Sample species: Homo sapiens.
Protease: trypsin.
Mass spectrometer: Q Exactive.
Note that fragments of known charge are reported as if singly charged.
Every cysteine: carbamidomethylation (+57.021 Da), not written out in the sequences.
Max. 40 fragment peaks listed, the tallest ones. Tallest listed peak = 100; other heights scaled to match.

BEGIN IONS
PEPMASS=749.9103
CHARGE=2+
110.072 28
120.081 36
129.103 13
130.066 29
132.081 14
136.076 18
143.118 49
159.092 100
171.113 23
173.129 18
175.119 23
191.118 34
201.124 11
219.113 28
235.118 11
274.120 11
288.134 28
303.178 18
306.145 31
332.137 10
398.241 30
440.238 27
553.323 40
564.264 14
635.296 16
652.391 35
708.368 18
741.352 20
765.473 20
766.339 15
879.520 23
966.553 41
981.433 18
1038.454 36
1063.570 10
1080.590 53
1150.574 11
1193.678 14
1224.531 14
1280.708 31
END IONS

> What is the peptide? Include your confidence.
AFSLNSNLVLHQR, very high

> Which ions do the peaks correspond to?
* 1080.590 = y_9
* 966.553 = y_8
* 553.323 = y_4
* 120.081 = imm F
* 652.391 = y_5
* 191.118 = a_2
* 306.145 = b_3
* 1280.708 = y_11
* 288.134 = b_3-H2O
* 110.072 = imm H
* 219.113 = b_2
* 440.238 = y_3
* 175.119 = y_1
* 879.520 = y_7
* 765.473 = y_6
* 303.178 = y_2
* 173.129 = int. SL-CO
* 1193.678 = y_10
* 201.124 = int. SL
* 1063.570 = y_9-NH3

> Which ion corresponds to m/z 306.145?
Assignment for m/z 306.145: b_3, i.e. the first 3 residues (AFS), charge 1+.